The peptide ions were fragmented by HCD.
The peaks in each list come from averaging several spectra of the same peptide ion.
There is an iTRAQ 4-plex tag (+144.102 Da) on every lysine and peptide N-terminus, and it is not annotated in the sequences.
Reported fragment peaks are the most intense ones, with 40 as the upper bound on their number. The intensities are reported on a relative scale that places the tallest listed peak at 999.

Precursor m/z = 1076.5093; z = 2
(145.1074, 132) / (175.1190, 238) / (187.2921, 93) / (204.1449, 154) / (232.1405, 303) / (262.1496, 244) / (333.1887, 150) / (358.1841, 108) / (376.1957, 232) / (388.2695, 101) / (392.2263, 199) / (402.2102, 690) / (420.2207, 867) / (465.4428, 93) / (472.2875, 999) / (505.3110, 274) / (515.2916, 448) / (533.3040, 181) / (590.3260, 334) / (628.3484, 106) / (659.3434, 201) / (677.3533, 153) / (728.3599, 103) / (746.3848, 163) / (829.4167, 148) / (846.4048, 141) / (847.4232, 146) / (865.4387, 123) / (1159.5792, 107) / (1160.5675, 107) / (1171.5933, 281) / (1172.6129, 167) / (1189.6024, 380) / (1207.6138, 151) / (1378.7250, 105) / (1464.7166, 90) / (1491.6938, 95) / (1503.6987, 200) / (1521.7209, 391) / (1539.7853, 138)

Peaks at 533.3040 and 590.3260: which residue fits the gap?
The spacing of 57.0220 matches glycine (G), whose residue mass is 57.0215.

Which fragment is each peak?
175.12 (y1 +R), 262.15 (y2 +S), 472.29 (y4 +PI), 232.14 (b1 +S), 333.19 (b2 +T), 420.22 (b3 +S), 533.30 (b4 +I), 590.33 (b5 +G), 677.35 (b6 +S), 865.44 (b8 +ST), 846.40 (y8-H3PO4), 1189.60 (y11-H3PO4), 1464.72 (y14-H3PO4), 402.21 (b3-H2O), 515.29 (b4-H2O), 659.34 (b6-H2O), 746.38 (b7-H2O), 847.42 (b8-H2O), 204.14 (a1), 392.23 (a3), 505.31 (a4), 145.11 (whole tag)

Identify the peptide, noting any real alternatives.
#1 STSIGSSTPVFSMSS[Phospho]PISR: 0.85
#2 STSIGSSTPVFSMS[Phospho]SPISR: 0.10
The site of the modification is ambiguous.